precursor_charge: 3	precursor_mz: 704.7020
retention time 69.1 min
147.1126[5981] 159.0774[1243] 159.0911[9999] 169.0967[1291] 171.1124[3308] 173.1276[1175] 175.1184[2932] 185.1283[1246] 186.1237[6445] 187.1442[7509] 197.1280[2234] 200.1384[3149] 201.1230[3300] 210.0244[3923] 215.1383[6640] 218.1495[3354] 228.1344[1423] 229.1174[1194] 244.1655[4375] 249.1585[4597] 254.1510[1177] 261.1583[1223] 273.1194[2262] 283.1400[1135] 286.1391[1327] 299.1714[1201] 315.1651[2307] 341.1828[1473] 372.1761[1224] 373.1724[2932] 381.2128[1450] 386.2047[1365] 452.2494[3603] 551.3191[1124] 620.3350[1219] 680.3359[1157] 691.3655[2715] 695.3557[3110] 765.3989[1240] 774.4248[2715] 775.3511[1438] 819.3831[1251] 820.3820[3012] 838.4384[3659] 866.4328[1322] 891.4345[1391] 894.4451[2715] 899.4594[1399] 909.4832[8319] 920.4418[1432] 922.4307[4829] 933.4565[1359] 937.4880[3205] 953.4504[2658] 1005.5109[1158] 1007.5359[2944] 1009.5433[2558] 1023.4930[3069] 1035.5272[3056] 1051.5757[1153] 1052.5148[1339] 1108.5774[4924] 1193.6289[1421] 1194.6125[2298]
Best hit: GKEFEDGKLTLEDVVAYAK
Reliability: very strong
Lower-ranked matches: none found
Modified residues: none; Molecular formula: C95H150N22O32; Calculated mass: 2111.0787 Da; Precursor mass error: +2.6 ppm; Explained intensity: 28%; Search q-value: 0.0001; Neutral mass: 2111.084 Da; Order taken from the database: G1-K2, F4-K8, D13-V14
Identified fragments:
147.1126	y1 +K
218.1495	y2 +A
381.2128	y3 +Y
452.2494	y4 +A
551.3191	y5 +V
765.3989	y7 +DV
894.4451	y8 +E
1007.5359	y9 +L
1108.5774	y10 +T
899.4594	y16²⁺
186.1237	b2 +GK
315.1651	b3 +E
891.4345	b8
866.4328	b16²⁺
200.1384	y2-H2O
201.1230	y2-NH3
169.0967	b2-NH3

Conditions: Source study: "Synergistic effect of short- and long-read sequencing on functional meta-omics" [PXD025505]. enzyme=trypsin. The instrument was Q Exactive HF.